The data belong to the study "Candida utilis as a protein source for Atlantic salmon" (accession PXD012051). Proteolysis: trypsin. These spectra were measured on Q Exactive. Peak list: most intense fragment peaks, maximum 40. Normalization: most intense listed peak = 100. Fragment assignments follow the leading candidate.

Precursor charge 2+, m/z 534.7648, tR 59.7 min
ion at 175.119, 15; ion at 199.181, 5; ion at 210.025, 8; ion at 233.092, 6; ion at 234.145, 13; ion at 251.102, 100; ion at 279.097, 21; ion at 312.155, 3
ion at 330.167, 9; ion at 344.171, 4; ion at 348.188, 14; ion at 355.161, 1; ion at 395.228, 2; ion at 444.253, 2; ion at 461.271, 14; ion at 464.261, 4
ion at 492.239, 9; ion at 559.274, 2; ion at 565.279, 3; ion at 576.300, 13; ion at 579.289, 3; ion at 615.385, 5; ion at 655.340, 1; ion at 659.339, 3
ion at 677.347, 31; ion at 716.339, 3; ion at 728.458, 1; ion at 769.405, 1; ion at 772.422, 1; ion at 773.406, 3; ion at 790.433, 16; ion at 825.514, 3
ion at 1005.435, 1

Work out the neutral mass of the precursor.
Mass (neutral) 1067.515 Da, computed as (m/z − 1.00728) × 2.

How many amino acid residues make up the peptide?
9 residues in total.

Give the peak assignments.
234.15 y(2); 348.19 y(3); 461.27 y(4); 576.30 y(5); 677.35 y(6); 790.43 y(7); 279.10 b(2); 559.27 y(5)-NH3; 659.34 y(6)-H2O; 330.17 y(6)-H2O++; 772.42 y(7)-H2O; 773.41 y(7)-NH3; 251.10 a(2)

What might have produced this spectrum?
DYITDLNSK
Conf.: confident, 99%
Runners-up: none found

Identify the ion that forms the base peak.
You are looking at a(2) at m/z 251.102, which corresponds to the first 2 residues (DY), charge 1+, minus CO.

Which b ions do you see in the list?
b2.